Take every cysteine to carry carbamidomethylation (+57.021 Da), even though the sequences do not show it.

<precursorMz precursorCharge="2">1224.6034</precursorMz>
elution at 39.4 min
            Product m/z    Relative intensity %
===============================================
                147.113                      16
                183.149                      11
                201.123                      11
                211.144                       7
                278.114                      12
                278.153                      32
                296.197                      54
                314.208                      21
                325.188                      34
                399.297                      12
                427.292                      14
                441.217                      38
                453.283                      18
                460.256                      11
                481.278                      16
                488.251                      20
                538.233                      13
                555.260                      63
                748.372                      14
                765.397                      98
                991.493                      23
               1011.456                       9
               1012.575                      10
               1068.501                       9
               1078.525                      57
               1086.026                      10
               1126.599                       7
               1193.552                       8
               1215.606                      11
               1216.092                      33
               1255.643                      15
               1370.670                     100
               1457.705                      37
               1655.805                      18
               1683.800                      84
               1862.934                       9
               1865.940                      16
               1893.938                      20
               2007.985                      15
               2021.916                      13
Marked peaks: 147.113: y1, 278.153: y2, 441.217: y3, 555.260: y4, 765.397: y6, 991.493: y8, 1078.525: y9, 1193.552: y10, 2021.916: y16, 1011.456: y16++, 201.123: b2, 314.208: b3, 427.292: b4, 1126.599: b9, 1255.643: b10, 1370.670: b11, 1457.705: b12, 1683.800: b14, 1893.938: b16, 2007.985: b17, 1086.026: b18++, 538.233: y4-NH3, 748.372: y6-NH3, 296.197: b3-H2O, 399.297: a4, 1655.805: a14, 1865.940: a16, 1216.092: precursor-NH3++, 183.149: int. PI-CO, 211.144: int. PI, 278.114: int. NY, 325.188: int. PIN, 488.251: int. PINY
Leading candidate: VTLIWENRNEDSPEPINYMK (confidence 0.99)
Modifications: none | Formula: C108H166N28O35S | Calculated monoisotopic mass: 2447.1791 Da | Precursor error: +5.4 ppm | Intensity explained: 92% | Bond coverage: 12 of 19 | Neutral mass: 2447.192 Da

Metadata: In terms of species, the sample is from Arabidopsis thaliana. Sample details: strain: Columbia-0; material: germinating seeds; genotype: wild type; extract: total protein, chloroform/methanol precipitation, tryptic digest. Proteins were cut into peptides with trypsin. MS instrument: Q Exactive HF | fragmentation: HCD.